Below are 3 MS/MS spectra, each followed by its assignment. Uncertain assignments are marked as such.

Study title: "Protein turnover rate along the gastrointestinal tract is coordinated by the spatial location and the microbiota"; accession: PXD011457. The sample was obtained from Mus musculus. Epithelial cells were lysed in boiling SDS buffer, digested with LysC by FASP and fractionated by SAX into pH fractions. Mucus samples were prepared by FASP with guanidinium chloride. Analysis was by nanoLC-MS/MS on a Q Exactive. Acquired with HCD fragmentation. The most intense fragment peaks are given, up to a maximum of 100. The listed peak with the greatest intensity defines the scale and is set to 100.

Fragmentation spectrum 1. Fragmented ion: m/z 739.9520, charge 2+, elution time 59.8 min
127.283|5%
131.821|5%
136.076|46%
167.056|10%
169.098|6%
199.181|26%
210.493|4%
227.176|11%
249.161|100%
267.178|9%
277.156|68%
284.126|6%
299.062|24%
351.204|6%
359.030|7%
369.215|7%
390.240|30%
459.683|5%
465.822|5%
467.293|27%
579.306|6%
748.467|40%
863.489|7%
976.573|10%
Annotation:
267.178: y2 +NK[Label:13C(6)]
467.293: y4 +SI
748.467: y7 +PAI
863.489: y8 +D
976.573: y9 +L
277.156: b2 +YI
390.240: b3 +I
249.161: a2
169.098: internal PA
199.181: internal II-28
227.176: internal II
284.126: internal DPA
369.215: internal PAIS
136.076: imm Y
Candidate sequences:
  YIIILDPAISINK[Label:13C(6)] (0.99)
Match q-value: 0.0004
Protein's organism: Mus musculus

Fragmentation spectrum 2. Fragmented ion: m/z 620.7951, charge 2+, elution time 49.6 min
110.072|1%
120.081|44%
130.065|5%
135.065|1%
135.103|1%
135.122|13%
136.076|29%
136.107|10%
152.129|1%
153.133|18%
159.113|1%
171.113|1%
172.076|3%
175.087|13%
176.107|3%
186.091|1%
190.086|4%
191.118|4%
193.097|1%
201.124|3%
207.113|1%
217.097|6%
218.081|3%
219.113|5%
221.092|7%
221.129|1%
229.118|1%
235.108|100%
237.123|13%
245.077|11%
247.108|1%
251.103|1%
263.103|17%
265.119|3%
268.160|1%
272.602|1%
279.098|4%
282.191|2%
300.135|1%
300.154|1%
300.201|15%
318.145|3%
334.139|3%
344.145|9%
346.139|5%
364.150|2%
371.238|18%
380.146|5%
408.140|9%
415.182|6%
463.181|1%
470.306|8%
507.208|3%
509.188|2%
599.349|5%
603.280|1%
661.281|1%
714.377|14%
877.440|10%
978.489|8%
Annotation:
153.133: y1 +K[Label:13C(6)]
300.201: y2 +F
371.238: y3 +A
470.306: y4 +V
599.349: y5 +E
714.377: y6 +D
877.440: y7 +Y
978.489: y8 +T
263.103: b2 +DF
364.150: b3 +T
135.122: y1-18
136.107: y1-17
282.191: y2-18
346.139: b3-18
235.108: a2
171.113: internal VA
191.118: internal AF-28
201.124: internal EV-28
219.113: internal AF
229.118: internal EV
237.123: internal TY-28
245.077: internal DE
247.108: internal TY-18
251.103: internal YD-28
265.119: internal TY
279.098: internal YD
300.154: internal EVA
344.145: internal DEV
380.146: internal TYD
408.140: internal YDE
415.182: internal DEVA
507.208: internal YDEV
509.188: internal TYDE
120.081: imm F
136.076: imm Y
Candidate sequences:
  DFTYDEVAFK[Label:13C(6)] (0.99)
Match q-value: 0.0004
Protein's organism: Mus musculus

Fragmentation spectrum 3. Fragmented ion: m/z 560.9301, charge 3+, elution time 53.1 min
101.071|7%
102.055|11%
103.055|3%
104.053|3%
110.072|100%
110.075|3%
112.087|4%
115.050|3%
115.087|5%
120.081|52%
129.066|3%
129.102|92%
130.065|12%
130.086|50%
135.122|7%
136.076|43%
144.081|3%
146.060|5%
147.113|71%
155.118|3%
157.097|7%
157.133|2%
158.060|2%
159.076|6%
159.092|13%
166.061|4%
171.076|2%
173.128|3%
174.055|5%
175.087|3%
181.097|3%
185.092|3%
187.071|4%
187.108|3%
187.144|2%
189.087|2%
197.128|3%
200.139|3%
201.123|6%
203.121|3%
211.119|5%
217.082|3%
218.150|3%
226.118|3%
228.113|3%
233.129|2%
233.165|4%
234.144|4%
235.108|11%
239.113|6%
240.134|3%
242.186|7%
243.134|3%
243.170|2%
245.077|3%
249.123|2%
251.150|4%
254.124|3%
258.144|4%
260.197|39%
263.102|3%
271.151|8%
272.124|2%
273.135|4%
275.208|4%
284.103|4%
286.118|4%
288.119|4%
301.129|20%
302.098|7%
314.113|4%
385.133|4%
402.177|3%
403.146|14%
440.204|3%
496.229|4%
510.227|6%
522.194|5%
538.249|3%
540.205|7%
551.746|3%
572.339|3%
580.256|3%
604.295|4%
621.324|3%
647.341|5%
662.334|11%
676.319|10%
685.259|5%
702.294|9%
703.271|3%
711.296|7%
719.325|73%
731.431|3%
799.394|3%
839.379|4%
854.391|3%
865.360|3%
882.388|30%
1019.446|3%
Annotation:
147.113: y1 +K
260.197: y2 +I
662.334: y6
799.394: y7 +H
115.050: b1 +[Carbamyl]-A
271.151: b2 +R
604.295: b4 +WF
719.325: b5 +D
882.388: b6 +Y
1019.446: b7 +H
510.227: b7^2
711.296: b11^2
129.102: y1-18
130.086: y1-17
242.186: y2-18
243.170: y2-17
254.124: b2-17
440.204: b3-17
702.294: b5-17
865.360: b6-17
551.746: b8-18^2
580.256: b9-18^2
854.391: a6
159.076: internal TG
187.071: internal GE
211.119: internal HT-28
217.082: internal ED-28
235.108: internal FD-28
239.113: internal HT
245.077: internal ED
263.102: internal FD
273.135: internal YH-28
288.119: internal TGE
301.129: internal YH
302.098: internal GED
402.177: internal YHT
403.146: internal TGED
102.055: imm E
110.072: imm H
112.087: imm R-17
120.081: imm F
136.076: imm Y
159.092: imm W
Candidate sequences:
  [Carbamyl]-ARWFDYHTGEDIK (0.70)
  something unlisted (0.30)